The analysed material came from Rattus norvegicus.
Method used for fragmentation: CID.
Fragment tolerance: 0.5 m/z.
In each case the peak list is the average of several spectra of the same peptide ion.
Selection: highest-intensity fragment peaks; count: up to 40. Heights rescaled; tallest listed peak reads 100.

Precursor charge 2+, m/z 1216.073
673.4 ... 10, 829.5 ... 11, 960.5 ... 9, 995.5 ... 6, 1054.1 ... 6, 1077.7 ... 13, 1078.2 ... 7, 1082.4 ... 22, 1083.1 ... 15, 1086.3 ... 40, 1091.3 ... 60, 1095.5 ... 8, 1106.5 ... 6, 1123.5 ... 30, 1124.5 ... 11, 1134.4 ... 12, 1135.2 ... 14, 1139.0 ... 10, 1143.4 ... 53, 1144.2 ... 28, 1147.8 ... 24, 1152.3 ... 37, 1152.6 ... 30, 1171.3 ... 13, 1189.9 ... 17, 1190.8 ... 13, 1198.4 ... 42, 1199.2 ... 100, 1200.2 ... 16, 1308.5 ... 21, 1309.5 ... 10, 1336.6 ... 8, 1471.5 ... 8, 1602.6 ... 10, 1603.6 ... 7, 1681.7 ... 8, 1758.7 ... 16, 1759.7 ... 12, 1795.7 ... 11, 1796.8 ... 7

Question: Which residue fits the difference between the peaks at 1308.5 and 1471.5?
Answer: The separation is 163.0, consistent with tyrosine (Y) at residue mass 163.1.

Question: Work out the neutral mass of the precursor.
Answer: 2430.131 Da, from (m/z − 1.00728) × 2.

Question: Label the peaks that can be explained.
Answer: y5 = 673.4 | y6 = 829.5 | y7 = 960.5 | b18^2 = 1086.3 | y18^2 = 1091.3 | b10 = 1095.5 | y8-NH3 = 1106.5 | y8 = 1123.5 | y8 iso1 = 1124.5 | b19^2 = 1143.4 | y19^2 = 1147.8 | b12 = 1308.5 | b12 iso1 = 1309.5 | y10 = 1336.6 | b13 = 1471.5 | b14 = 1602.6 | b14 iso1 = 1603.6 | y13 = 1681.7 | b15 = 1758.7 | b15 iso1 = 1759.7 | y14 = 1795.7 | y14 iso1 = 1796.8

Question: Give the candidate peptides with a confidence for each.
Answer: HLGQSLNC[Carbamidomethyl]NANVYMRPWENK (confident, 99%)